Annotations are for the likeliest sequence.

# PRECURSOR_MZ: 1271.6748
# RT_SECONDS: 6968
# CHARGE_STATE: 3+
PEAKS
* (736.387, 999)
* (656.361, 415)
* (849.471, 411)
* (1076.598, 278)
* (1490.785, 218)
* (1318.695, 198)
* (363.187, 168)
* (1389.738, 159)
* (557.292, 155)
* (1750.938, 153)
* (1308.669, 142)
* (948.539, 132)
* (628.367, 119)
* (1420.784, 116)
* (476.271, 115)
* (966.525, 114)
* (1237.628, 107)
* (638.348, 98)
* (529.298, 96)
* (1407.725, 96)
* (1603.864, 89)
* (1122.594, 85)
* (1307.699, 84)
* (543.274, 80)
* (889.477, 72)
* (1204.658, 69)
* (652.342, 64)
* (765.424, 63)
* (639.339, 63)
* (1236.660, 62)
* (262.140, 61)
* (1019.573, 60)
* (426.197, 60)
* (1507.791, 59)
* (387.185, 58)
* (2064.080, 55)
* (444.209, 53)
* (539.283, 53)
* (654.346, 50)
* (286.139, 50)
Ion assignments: y2 262.140 | int. GID 286.139 | y3 363.187 | b4 387.185 | b5-18 426.197 | b5 444.209 | y4 476.271 | a6 529.298 | b6-18 539.283 | b6 557.292 | a7 628.367 | b7-18 638.348 | y5 639.339 | b7 656.361 | y6 736.387 | y7 849.471 | y8 948.539 | b10 966.525 | y9 1019.573 | y10 1076.598 | y11 1204.658 | b13 1236.660 | b14 1307.699 | y12 1318.695 | y13 1389.738 | b15 1420.784 | y14 1490.785 | y15 1603.864 | y16 1750.938
ID: TGIDGIVPNVAQAALSGNVDAVFLTANQGAVLPYLTDK
Est. probability: 99%
Mods: none
Formula: C170H274N44O55
Explained intensity: 84%
Cleavages seen: 23 of 37
Source protein: Amino acid/amide ABC transporter substrate-binding protein, HAAT family (Pden_3957, A1B929)

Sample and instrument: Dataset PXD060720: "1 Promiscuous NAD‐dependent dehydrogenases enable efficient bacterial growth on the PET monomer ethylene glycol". Sample organism: Paracoccus denitrificans SD1. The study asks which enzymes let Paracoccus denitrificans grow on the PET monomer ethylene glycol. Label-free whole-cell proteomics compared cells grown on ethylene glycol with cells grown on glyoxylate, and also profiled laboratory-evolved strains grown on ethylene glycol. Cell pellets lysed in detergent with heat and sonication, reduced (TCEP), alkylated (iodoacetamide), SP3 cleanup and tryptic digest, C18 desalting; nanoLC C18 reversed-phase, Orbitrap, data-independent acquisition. Sample conditions: material: cells. Proteins were cut into peptides with trypsin. Fragmentation by HCD; spectra measured on Orbitrap Exploris 480.